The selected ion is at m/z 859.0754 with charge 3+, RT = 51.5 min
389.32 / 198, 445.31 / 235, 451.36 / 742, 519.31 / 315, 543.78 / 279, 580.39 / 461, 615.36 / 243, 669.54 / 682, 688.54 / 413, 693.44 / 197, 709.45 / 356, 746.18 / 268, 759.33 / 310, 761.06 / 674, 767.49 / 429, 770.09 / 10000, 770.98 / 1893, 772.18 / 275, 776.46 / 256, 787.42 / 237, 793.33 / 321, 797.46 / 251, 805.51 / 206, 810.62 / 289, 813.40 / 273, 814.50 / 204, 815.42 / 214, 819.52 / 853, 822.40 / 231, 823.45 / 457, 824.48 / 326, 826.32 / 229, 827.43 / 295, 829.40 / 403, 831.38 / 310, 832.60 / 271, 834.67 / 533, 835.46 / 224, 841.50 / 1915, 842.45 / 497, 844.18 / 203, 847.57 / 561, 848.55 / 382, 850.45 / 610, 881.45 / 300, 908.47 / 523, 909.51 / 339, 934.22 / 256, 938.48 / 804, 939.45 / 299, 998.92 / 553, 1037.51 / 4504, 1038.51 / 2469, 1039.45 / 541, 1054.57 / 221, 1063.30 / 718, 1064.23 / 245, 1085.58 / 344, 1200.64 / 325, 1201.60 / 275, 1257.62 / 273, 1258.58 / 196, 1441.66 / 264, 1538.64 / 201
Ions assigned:
451.36	y1 +K(tmtpro)
580.39	y2 +E
709.45	y3 +E
881.45	y5 +GD
938.48	y6 +G
1085.58	y7 +F
1200.64	y8 +D
1257.62	y9 +G
1441.66	y11 +PS
770.09	y12^2+ +P
908.47	b5
1037.51	b6 +E
688.54	b10^2+
819.52	b12^2+ +DF
776.46	b4-NH3
909.51	b5 isotope
939.45	y6 isotope
1038.51	b6 isotope
1201.60	y8 isotope
1258.58	y9 isotope
Leading candidate: K(tmtpro)NDMDEPPSGDFGGDEEK(tmtpro)
Posterior probability: 0.95
Alternatives: (tmtpro)-KNDMDEPPSGDFGGDEEK(tmtpro) [0.05]
Too few site-determining ions to place the modification firmly.
PTMs: a TMTpro tag on K1 and a TMTpro tag on K18 | Elemental formula: C96[13C]14H169N23[15N]4O41S | Intensity explained: 57% | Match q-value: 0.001 | Protein's organism: Homo sapiens | Measured neutral mass: 2574.204 Da | Residues the ladder does not order: K1-D5, P8-S9, G14-D15

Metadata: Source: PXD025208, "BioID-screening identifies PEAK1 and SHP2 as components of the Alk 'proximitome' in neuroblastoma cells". The sample was taken from Homo sapiens. Experimental condition: strain: neuroblastoma cell line expressing inducible ALK-BirA*; material: cells; extract: streptavidin pull-down of biotinylated proteins. The digestion used trypsin. Spectra from Orbitrap Fusion Lumos, fragmentation method CID. Expect fragment mass errors of up to 0.5 m/z.